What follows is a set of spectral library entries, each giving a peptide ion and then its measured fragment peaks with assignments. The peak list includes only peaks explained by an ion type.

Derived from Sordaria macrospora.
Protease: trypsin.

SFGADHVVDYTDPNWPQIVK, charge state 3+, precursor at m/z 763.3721
peak 184.107 / 312 PN-CO internal
peak 207.113 / 4861 a2
peak 212.103 / 2771 PN internal
peak 217.082 / 290 TD internal
peak 226.119 / 1913 PQ internal
peak 235.107 / 983 b2
peak 246.181 / 1345 y2
peak 251.102 / 967 DY-CO internal
peak 279.097 / 461 DY internal
peak 292.128 / 248 b3
peak 327.130 / 346 DPN internal
peak 339.203 / 2112 PQI internal
peak 359.265 / 888 y3
peak 381.149 / 662 GADH internal
peak 398.183 / 1220 PNW internal
peak 438.271 / 1058 PQIV internal
peak 451.229 / 260 DHVV internal
peak 525.283 / 260 WPQI internal
peak 584.376 / 10000 y5
peak 587.255 / 314 a6
peak 597.243 / 343 b6-H2O
peak 615.256 / 1813 b6
peak 686.326 / 1301 a7
peak 696.310 / 450 b7-H2O
peak 714.321 / 3533 b7
peak 736.379 / 790 PNWPQI internal
peak 770.456 / 4004 y6
peak 813.387 / 2925 b8
peak 884.505 / 2546 y7
peak 928.415 / 4587 b9
peak 981.552 / 9146 y8
peak 1073.461 / 1533 b10-H2O
peak 1091.481 / 1996 b10
peak 1096.580 / 792 y9
peak 1192.520 / 517 b11
peak 1307.550 / 4219 b12
peak 1518.647 / 271 b14
Conf.: near certain

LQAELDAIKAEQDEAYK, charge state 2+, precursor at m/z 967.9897
peak 136.076 / 1081 Imm-Y
peak 147.112 / 2095 y1
peak 200.104 / 387 QA internal
peak 201.088 / 515 AE internal
peak 225.123 / 1741 b2-NH3
peak 242.150 / 7384 b2
peak 300.154 / 381 LDA internal
peak 310.176 / 4749 y2
peak 313.187 / 2983 b3
peak 314.169 / 358 AEL internal
peak 329.146 / 636 QAE internal
peak 381.214 / 2575 y3
peak 414.233 / 604 a4
peak 425.206 / 628 b4-NH3
peak 429.200 / 1414 AELD internal
peak 442.229 / 3510 b4
peak 444.171 / 383 AEQD internal
peak 510.253 / 2789 y4
peak 625.281 / 480 y5
peak 670.340 / 479 b6
peak 741.381 / 2043 b7
peak 747.379 / 389 y13^2
peak 753.343 / 1874 y6
peak 811.905 / 520 y14^2
peak 847.416 / 2703 y15^2
peak 854.460 / 2017 b8
peak 882.390 / 2445 y7
peak 935.410 / 1379 y8-H2O
peak 953.418 / 7470 y8
peak 958.972 / 817 prec-H2O^2
peak 1035.577 / 504 b10-H2O
peak 1053.592 / 845 b10
peak 1063.499 / 693 y9-H2O
peak 1081.511 / 10000 y9
peak 1182.636 / 708 b11
peak 1194.602 / 5260 y10
peak 1265.635 / 5565 y11
peak 1380.668 / 7571 y12
peak 1425.717 / 1930 b13
peak 1493.759 / 3876 y13
peak 1554.760 / 660 b14
peak 1622.791 / 2230 y14
peak 1625.780 / 1583 b15
peak 1693.820 / 4877 y15
Conf.: near certain

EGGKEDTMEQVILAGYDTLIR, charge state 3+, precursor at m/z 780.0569
peak 175.119 / 870 y1
peak 199.181 / 470 IL-CO internal
peak 227.175 / 406 IL internal
peak 240.099 / 595 EQ-H2O internal
peak 258.108 / 773 EQ internal
peak 480.194 / 333 b9-H2O^2
peak 489.195 / 502 b9^2
peak 502.335 / 2013 y4
peak 544.218 / 387 b10-H2O^2
peak 553.226 / 1849 b10^2
peak 602.761 / 1152 b11^2
peak 617.364 / 820 y5
peak 699.294 / 762 b7-H2O
peak 717.301 / 379 b7
peak 830.336 / 1318 b8-H2O
peak 837.449 / 10000 y7
peak 848.343 / 759 b8
peak 908.483 / 7451 y8
peak 959.375 / 502 b9-H2O
peak 977.380 / 1035 b9
peak 1021.568 / 6265 y9
peak 1087.440 / 843 b10-H2O
peak 1105.445 / 2510 b10
peak 1134.649 / 3193 y10
peak 1176.515 / 578 a11
peak 1186.505 / 640 b11-H2O
peak 1204.514 / 2335 b11
peak 1317.600 / 573 b12
Conf.: near certain

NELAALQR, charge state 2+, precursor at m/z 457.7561
peak 84.044 / 583 Imm-E-H2O
peak 86.097 / 3320 Imm-L/I
peak 87.056 / 1534 a1
peak 101.071 / 348 Imm-Q
peak 102.055 / 1460 Imm-E
peak 157.134 / 224 LA-CO internal
peak 158.093 / 158 y1-NH3
peak 175.119 / 1764 y1
peak 185.127 / 210 LA internal
peak 216.098 / 4438 a2
peak 226.082 / 2498 b2-H2O
peak 227.067 / 375 b2-NH3
peak 242.149 / 194 LQ internal
peak 244.092 / 5186 b2
peak 256.165 / 514 LAA internal
peak 286.151 / 714 y2-NH3
peak 303.177 / 988 y2
peak 339.165 / 170 b3-H2O
peak 340.148 / 699 b3-NH3
peak 357.177 / 2312 b3
peak 416.261 / 1851 y3
peak 487.298 / 4475 y4
peak 541.307 / 266 y5-NH3
peak 558.335 / 10000 y5
peak 671.417 / 8467 y6
Conf.: near certain

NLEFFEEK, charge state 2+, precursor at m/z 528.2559
peak 84.045 / 231 Imm-E-H2O
peak 84.081 / 387 Imm-K-NH3
peak 86.097 / 3333 Imm-L/I
peak 87.056 / 651 a1
peak 102.055 / 719 Imm-E
peak 120.081 / 1764 Imm-F
peak 129.102 / 771 y1-H2O
peak 130.086 / 502 y1-NH3
peak 147.113 / 811 y1
peak 200.139 / 10000 a2
peak 211.107 / 659 b2-NH3
peak 215.140 / 467 LE-CO internal
peak 228.134 / 2083 b2
peak 243.135 / 323 LE internal
peak 249.123 / 414 EF-CO internal
peak 258.144 / 1659 y2-H2O
peak 259.093 / 168 EE internal
peak 276.155 / 1750 y2
peak 277.117 / 1564 EF internal
peak 340.149 / 165 b3-NH3
peak 357.177 / 901 b3
peak 387.186 / 1630 y3-H2O
peak 405.197 / 1063 y3
peak 424.185 / 685 EFF internal
peak 534.255 / 113 y4-H2O
peak 552.267 / 2035 y4
peak 681.320 / 113 y5-H2O
peak 699.334 / 3025 y5
peak 810.366 / 1504 y6-H2O
peak 828.377 / 3918 y6
Conf.: near certain